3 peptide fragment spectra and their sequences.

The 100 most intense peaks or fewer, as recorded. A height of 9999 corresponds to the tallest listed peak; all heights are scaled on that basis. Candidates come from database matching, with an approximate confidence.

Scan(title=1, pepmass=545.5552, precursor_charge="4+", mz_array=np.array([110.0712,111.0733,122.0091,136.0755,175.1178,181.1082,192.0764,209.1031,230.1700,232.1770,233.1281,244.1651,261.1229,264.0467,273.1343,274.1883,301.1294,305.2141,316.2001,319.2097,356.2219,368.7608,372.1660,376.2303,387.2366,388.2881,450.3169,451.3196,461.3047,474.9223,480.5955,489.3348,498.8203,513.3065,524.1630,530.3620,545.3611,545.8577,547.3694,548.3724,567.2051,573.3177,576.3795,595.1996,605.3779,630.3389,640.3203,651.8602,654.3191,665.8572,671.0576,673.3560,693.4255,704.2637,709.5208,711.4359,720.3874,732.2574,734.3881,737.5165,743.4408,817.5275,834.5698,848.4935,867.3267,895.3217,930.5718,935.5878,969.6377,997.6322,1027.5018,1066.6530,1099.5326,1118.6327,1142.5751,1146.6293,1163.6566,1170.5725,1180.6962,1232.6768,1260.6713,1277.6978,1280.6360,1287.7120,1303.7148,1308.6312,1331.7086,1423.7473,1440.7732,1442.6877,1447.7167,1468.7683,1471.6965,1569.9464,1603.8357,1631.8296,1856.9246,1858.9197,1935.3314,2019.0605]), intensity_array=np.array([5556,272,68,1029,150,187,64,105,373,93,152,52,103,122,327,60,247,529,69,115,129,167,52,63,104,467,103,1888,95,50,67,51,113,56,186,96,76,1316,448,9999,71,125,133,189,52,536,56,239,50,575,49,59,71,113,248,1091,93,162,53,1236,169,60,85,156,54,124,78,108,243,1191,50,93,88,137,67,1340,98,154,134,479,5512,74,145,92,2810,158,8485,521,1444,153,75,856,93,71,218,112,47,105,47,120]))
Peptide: [+304.2071]-K[+304.2071]PYC[+45.9877]NAHYPK[+304.2071]
Conf.: fairly high, 90%
Neutral mass: 2178.192 Da
What each peak is: 110.0712 Imm-H; 111.0733 Imm-H+i; 136.0755 Imm-Y; 181.1082 internal AH-CO; 209.1031 internal AH; 233.1281 internal PY-CO; 261.1229 internal PY; 264.0467 internal C[+45.9877]N; 273.1343 internal HY-CO; 301.1294 internal HY; 305.2141 intact tag; 356.2219 y3^2; 372.1660 internal AHY; 451.3196 y1; 524.1630 internal PYC[+45.9877]N; 530.3620 y2-H2O; 548.3724 y2; 595.1996 internal PYC[+45.9877]NA; 693.4255 y3-H2O; 709.5208 a1; 711.4359 y3; 732.2574 internal PYC[+45.9877]NAH; 737.5165 b1; 834.5698 b2; 848.4935 y4; 969.6377 a3; 997.6322 b3; 1118.6327 a4; 1146.6293 b4; 1232.6768 a5; 1260.6713 b5; 1303.7148 a6; 1331.7086 b6; 1440.7732 a7; 1442.6877 y9; 1468.7683 b7; 1603.8357 a8; 1631.8296 b8

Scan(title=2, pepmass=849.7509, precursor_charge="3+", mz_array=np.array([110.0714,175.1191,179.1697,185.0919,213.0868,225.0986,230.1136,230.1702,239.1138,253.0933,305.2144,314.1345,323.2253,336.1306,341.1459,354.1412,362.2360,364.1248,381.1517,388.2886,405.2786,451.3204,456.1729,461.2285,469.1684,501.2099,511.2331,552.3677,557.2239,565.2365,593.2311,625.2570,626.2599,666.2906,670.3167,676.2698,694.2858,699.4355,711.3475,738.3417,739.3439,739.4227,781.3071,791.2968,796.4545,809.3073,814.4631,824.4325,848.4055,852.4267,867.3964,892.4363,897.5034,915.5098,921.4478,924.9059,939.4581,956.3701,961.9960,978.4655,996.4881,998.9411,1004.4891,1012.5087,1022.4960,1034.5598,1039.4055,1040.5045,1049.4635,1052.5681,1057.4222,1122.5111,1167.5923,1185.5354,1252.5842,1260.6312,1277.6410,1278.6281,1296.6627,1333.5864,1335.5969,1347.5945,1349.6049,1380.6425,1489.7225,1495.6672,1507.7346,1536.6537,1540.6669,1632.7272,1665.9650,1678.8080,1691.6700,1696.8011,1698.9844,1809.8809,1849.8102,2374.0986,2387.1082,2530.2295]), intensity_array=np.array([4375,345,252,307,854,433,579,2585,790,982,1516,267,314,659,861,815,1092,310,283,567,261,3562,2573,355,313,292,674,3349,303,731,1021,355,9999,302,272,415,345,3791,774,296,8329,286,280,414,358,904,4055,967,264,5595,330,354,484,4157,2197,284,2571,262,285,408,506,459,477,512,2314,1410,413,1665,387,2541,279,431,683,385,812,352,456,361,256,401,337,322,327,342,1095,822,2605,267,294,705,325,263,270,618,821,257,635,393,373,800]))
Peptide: [+304.2071]-GC[+45.9877]DLISTPDQDHTDFTK[+304.2071]
Conf.: fairly high, 90%
Neutral mass: 2546.231 Da
What each peak is: 110.0714 Imm-H; 185.0919 internal PD-CO; 213.0868 internal PD; 225.0986 internal DH-CO; 239.1138 internal HT; 253.0933 internal DH; 305.2144 intact tag; 314.1345 internal TPD; 336.1306 internal DHT-H2O; 341.1459 internal PDQ; 354.1412 internal DHT; 362.2360 b1; 381.1517 internal QDH; 451.3204 y1; 456.1729 internal PDQD; 469.1684 internal DHTD; 501.2099 internal HTDF; 511.2331 b2; 552.3677 y2; 593.2311 internal PDQDH; 626.2599 b3; 699.4355 y3; 711.3475 a4; 739.3439 b4; 796.4545 y4-H2O; 814.4631 y4; 824.4325 a5; 852.4267 b5; 867.3964 b13^2; 897.5034 y5-H2O; 915.5098 y5; 921.4478 b6-H2O; 924.9059 b14^2; 939.4581 b6; 1012.5087 a7; 1022.4960 b7-H2O; 1034.5598 y6-H2O; 1040.5045 b7; 1052.5681 y6; 1167.5923 y7; 1252.5842 b9; 1277.6410 y8-H2O; 1278.6281 y8-NH3; 1380.6425 b10; 1489.7225 y10-H2O; 1495.6672 b11; 1507.7346 y10; 1632.7272 b12

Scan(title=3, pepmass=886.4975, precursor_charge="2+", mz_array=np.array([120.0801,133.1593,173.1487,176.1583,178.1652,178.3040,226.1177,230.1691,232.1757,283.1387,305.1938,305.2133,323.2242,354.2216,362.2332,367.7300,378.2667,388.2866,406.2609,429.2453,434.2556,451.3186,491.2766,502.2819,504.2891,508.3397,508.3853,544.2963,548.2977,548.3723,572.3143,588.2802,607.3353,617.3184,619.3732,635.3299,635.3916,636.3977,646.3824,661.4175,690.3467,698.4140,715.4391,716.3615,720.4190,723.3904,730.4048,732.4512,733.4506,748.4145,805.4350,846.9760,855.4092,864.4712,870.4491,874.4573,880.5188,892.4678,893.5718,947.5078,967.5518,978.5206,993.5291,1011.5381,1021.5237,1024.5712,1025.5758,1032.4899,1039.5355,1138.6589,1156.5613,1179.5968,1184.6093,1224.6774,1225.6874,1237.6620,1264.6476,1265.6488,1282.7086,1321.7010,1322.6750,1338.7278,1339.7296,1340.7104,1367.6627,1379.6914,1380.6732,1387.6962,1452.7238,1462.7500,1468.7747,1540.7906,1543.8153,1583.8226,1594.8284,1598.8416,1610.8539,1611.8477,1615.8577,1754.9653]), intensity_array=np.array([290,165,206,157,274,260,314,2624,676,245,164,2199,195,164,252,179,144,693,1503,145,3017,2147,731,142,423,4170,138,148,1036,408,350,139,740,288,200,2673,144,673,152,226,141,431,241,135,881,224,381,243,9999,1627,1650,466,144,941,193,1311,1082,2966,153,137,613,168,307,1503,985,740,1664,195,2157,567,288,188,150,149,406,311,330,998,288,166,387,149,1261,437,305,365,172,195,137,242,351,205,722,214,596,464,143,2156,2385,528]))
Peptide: (+304.21)-EGGSLGSFPQGK(+304.21)
Conf.: high, 99%
Mass error: +2.4 ppm; Backbone bonds with an ion: 11 of 11; Neutral mass: 1770.980 Da
What each peak is: 120.0801 Imm-F; 226.1177 internal PQ; 283.1387 internal PQG; 305.2133 intact tag; 406.2609 a1; 434.2556 b1; 451.3186 y1; 491.2766 b2; 508.3397 y2; 548.2977 b3; 607.3353 a4; 617.3184 b4-H2O; 619.3732 y3-NH3; 635.3299 b4; 636.3977 y3; 715.4391 y4-H2O; 720.4190 a5; 730.4048 b5-H2O; 733.4506 y4; 748.4145 b5; 805.4350 b6; 864.4712 a7; 874.4573 b7-H2O; 880.5188 y5; 892.4678 b7; 967.5518 y6; 1011.5381 a8; 1021.5237 b8-H2O; 1024.5712 y7; 1039.5355 b8; 1224.6774 y9; 1264.6476 b10; 1321.7010 y11-NH3; 1338.7278 y11

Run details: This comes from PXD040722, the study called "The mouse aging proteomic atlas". The sample was obtained from Mus musculus. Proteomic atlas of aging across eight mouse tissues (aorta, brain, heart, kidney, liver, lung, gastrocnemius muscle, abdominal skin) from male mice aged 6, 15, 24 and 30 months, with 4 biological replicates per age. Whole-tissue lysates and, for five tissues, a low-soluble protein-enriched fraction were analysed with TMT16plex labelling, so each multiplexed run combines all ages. Cleavage enzyme: trypsin. The experiment used Orbitrap Fusion Lumos as its mass spectrometer.